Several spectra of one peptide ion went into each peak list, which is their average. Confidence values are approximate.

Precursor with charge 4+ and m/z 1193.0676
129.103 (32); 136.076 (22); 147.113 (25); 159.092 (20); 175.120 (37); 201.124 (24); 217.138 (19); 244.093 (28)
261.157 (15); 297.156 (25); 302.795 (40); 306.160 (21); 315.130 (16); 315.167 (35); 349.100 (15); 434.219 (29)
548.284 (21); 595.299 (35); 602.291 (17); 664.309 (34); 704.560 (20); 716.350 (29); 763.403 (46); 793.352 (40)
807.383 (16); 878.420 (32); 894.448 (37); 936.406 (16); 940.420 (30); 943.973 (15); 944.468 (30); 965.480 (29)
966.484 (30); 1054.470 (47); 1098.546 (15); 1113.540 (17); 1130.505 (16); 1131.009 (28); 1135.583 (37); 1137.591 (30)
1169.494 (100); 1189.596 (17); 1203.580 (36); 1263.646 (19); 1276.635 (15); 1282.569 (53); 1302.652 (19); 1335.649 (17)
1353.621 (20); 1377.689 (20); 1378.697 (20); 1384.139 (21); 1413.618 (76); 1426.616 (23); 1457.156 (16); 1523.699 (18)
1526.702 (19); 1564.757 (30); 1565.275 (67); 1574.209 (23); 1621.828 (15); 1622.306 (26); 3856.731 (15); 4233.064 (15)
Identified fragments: {"y1": 175.120, "y2": 306.160, "y3": 434.219, "y5": 664.309, "y6": 793.352, "y7": 940.420, "y19^2": 1098.546, "y29^3": 1113.540, "b5": 595.299, "b7": 807.383, "b8": 878.420, "b11": 1203.580, "b11^2": 602.291, "b12": 1302.652, "b13^2": 716.350, "b17^2": 944.468, "b29^2": 1565.275, "b24-NH3^2": 1335.649, "GAD internal": 244.093, "AGAD internal": 315.130, "W immonium": 159.092}
Top candidate: ASWLHPDAPVEVEVEN(+0.98)LEELDEALKAGADIIMLDN(+0.98)FETEQMR [90%]
PTMs: deamidation on N16 and deamidation on N35 | Intensity explained: 33% | Bonds covered: 15 of 41 | Organism: Escherichia coli

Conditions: The sample is from Escherichia coli. Acquired with HCD fragmentation.